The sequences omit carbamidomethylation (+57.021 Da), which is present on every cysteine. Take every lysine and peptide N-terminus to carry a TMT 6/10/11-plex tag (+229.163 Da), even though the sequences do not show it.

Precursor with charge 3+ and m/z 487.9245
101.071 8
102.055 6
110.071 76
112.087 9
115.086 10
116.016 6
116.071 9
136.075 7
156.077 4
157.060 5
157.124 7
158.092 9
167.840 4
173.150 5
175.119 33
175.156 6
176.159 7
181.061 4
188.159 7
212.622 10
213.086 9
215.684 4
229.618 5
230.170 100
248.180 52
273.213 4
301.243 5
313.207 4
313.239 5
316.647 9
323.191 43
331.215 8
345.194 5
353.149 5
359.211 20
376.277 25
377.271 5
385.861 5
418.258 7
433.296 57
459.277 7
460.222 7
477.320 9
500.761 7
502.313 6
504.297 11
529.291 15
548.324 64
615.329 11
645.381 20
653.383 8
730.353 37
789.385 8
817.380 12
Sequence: EQQDSPDGK [0.99]
PTMs: only the fixed ones | Explained intensity: 50% | Organism: Bos taurus
Fragment ions: {"230.170": "intact tag", "548.324": "y3", "433.296": "y2", "323.191": "y4++", "730.353": "b4", "376.277": "y1", "645.381": "y4", "359.211": "b1", "817.380": "b5", "615.329": "b3", "101.071": "imm(Q)", "331.215": "a1", "459.277": "a2", "102.055": "imm(E)"}

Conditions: The sample derives from Bos taurus. The protein sample was treated with trypsin for digestion. The spectra were recorded on Q Exactive Plus.